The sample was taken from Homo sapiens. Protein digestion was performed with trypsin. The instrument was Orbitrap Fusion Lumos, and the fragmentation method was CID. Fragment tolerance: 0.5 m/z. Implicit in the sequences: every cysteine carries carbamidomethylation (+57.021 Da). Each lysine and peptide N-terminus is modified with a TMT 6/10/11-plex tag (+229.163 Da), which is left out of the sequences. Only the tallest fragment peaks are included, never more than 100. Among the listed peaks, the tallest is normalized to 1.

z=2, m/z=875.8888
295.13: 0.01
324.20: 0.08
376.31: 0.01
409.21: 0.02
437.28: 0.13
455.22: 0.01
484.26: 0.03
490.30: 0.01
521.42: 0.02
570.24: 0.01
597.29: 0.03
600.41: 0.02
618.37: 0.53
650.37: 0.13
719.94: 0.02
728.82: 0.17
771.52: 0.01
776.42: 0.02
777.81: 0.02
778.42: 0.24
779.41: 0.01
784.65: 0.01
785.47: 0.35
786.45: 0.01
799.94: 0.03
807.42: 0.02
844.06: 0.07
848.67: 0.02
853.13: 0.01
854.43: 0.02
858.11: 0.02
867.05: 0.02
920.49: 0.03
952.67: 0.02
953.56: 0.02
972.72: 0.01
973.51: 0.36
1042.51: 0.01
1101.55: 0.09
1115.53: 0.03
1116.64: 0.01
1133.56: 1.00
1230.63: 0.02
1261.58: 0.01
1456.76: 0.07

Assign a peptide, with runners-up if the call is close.
MECPPECPPELY
Match probability: 0.99

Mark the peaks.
{"618.37": "y5", "778.42": "y6", "1101.55": "y9", "650.37": "b3", "973.51": "b6", "1133.56": "b7", "1230.63": "b8", "1456.76": "b10", "1115.53": "b7-H2O", "867.05": "prec-H2O^2", "779.41": "y6 isotope", "1116.64": "b7-H2O isotope"}